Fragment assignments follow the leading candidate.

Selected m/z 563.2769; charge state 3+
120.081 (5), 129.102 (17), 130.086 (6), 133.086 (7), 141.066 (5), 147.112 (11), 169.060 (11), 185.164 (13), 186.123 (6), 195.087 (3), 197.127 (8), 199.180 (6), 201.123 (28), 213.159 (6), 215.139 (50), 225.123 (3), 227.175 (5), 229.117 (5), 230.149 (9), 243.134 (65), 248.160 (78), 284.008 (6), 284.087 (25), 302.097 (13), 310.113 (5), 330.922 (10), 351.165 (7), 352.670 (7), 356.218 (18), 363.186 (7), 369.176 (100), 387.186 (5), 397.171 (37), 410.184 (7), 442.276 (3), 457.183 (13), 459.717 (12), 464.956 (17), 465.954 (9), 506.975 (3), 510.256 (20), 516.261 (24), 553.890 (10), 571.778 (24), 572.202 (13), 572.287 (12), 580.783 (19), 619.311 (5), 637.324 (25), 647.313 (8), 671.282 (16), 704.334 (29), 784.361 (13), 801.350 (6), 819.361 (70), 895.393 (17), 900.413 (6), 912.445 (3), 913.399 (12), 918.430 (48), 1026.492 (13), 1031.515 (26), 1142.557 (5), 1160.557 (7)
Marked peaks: 147.112 = y1, 248.160 = y2, 363.186 = y3, 510.256 = y4, 647.313 = y5, 704.334 = y6, 352.670 = y6++, 819.361 = y7, 410.184 = y7++, 918.430 = y8, 459.717 = y8++, 1031.515 = y9, 516.261 = y9++, 1160.557 = y10, 580.783 = y10++, 637.324 = y11++, 302.097 = b3, 129.102 = y1-H2O, 130.086 = y1-NH3, 230.149 = y2-H2O, 801.350 = y7-H2O, 900.413 = y8-H2O, 571.778 = y10-H2O++, 169.060 = b2-H2O, 284.087 = b3-H2O, 397.171 = b4-H2O, 185.164 = internal LV-CO, 195.087 = internal GH, 199.180 = internal IL-CO, 201.123 = internal DI-CO, 213.159 = internal LV, 215.139 = internal LE-CO, 225.123 = internal LE-H2O, 227.175 = internal IL, 229.117 = internal DI, 243.134 = internal LE, 310.113 = internal DGH, 356.218 = internal ILE, 457.183 = internal DGHF, 120.081 = imm F
Call: EGDILELVDGHFDTK
Match confidence: 99%
Alternatives: nothing close
Calculated monoisotopic mass: 1686.8101 Da
Share of listed intensity explained: 72%
Backbone bonds with an ion: 12 of 14
Protein match: Enolase-phosphatase E1 (ENOPH1, Q9UHY7)
Protein positions: 169-183
Stretches of unproven order: E1-D3

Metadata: Taxon: Homo sapiens. MS/MS fragmentation: HCD.